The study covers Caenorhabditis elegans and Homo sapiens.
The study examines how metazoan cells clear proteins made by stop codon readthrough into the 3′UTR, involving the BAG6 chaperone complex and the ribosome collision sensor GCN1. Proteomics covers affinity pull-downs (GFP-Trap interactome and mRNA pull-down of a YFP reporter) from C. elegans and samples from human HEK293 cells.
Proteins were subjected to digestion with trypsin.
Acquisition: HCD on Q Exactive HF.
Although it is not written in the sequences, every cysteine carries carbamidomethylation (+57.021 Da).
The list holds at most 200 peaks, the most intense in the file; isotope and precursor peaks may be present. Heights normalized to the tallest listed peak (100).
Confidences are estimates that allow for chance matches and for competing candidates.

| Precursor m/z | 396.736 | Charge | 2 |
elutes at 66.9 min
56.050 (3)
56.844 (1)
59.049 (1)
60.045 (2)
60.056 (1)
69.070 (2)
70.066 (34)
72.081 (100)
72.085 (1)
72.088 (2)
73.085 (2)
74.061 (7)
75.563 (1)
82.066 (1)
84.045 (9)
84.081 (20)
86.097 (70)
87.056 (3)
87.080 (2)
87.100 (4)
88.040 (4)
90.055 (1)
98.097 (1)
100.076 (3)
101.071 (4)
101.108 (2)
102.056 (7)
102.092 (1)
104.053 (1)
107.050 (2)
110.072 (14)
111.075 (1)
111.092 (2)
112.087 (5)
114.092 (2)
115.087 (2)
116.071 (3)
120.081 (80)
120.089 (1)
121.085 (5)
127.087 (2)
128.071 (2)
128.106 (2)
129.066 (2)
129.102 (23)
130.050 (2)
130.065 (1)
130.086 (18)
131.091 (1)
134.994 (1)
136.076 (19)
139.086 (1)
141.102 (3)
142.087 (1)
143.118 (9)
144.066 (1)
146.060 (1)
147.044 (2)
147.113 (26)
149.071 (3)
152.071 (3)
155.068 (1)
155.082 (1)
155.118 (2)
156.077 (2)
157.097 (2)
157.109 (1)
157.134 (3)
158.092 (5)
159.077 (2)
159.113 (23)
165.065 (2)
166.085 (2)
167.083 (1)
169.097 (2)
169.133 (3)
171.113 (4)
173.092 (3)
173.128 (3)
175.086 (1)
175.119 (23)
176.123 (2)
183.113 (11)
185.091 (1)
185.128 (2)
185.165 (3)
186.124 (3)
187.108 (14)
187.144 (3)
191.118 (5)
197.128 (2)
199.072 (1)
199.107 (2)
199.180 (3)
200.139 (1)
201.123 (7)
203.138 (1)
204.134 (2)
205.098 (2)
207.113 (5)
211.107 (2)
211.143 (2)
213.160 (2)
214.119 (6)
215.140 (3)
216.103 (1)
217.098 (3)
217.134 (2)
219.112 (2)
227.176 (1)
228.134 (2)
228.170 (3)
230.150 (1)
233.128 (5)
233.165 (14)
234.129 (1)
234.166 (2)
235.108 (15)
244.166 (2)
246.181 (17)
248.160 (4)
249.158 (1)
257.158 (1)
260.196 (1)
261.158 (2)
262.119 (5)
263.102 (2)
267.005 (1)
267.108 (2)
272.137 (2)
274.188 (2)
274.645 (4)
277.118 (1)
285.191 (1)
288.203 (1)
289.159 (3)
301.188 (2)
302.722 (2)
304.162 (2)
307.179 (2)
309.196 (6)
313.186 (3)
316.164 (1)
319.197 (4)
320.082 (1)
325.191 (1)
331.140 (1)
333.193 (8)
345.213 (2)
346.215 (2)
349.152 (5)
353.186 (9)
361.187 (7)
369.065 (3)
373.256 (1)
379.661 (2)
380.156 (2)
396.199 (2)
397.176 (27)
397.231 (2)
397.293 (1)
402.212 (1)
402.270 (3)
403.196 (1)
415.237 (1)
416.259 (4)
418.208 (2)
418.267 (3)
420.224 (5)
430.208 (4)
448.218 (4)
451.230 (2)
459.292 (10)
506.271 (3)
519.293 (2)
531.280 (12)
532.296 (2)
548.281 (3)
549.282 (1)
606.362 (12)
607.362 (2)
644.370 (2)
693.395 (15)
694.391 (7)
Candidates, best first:
- VSFGGVVK	almost certain, 99%
Modifications: none | Theoretical neutral mass: 791.4541 Da | Explained intensity: 42% | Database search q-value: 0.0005 | From protein: Mitotic chromosome and X-chromosome-associated protein mix-1 (mix-1, Q09591) | Residues: 1087-1094 | Species: Caenorhabditis elegans | Precursor neutral mass: 791.457 Da | Order taken from the database: none
Peak labels: {"72.08": "Imm-V", "120.08": "Imm-F", "147.11": "y1", "129.10": "y1-H2O", "159.11": "a2", "84.08": "Imm-K-NH3", "130.09": "y1-NH3", "246.18": "y2", "693.40": "y7", "187.11": "b2", "606.36": "y6", "459.29": "y5", "361.19": "int(FGGV)", "214.12": "int(GGV)", "121.09": "Imm-F 13C", "420.22": "a5", "349.15": "int(SFGG)", "262.12": "int(FGG)", "448.22": "b5", "430.21": "b5-H2O", "402.27": "y4", "228.17": "y2-H2O", "313.19": "int(GGVV)", "169.10": "b2-H2O", "607.36": "y6 13C", "73.09": "Imm-V 13C", "60.05": "Imm-S", "101.11": "Imm-K", "316.16": "b3-H2O", "230.15": "y5^2+", "131.09": "y1-NH3 13C"}